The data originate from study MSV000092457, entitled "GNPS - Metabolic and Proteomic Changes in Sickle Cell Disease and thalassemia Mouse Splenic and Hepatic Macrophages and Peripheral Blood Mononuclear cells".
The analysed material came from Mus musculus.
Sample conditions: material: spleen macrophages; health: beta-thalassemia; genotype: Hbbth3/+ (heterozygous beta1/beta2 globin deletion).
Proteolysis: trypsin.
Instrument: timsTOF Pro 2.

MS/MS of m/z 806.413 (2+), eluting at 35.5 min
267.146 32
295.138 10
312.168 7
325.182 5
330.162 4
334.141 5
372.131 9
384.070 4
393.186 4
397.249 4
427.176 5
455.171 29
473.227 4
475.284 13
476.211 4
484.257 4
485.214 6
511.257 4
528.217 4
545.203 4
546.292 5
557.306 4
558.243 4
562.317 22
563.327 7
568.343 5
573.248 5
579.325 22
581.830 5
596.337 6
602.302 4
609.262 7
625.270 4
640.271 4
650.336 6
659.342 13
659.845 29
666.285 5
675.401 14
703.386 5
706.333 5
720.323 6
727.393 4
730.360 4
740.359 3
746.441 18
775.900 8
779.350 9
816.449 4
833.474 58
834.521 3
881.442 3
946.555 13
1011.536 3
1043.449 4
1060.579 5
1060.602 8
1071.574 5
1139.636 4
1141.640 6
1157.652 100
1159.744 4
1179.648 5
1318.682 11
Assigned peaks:
475.284,y4
562.317,y5 +S
675.401,y6 +I
746.441,y7 +A
833.474,y8 +S
946.555,y9 +L
1060.602,y10 +N
1157.652,y11 +P
579.325,y11++
659.342,y12++ +C[Carbamidomethyl]
455.171,b3 +FFC[Carbamidomethyl]
779.350,b6 +PNL
816.449,y8-NH3
1139.636,y11-H2O
650.336,y12-H2O++
267.146,a2
427.176,a3
372.131,int C[Carbamidomethyl]PN
485.214,int C[Carbamidomethyl]PNL
596.337,int PNLSAI
Candidate: FFC[Carbamidomethyl]PNLSAISTNLK (99%)
Modified residues: carbamidomethylation on C3
Chemical formula: C73H114N18O21S
Theoretical neutral mass: 1610.8127 Da
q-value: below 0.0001
Source protein: Mitochondrial sodium/calcium exchanger protein (Slc8b1, Q925Q3)
Location: 121-134
Protein's organism: Mus musculus
Measured neutral mass: 1610.811 Da
Order taken from the database: T11-K14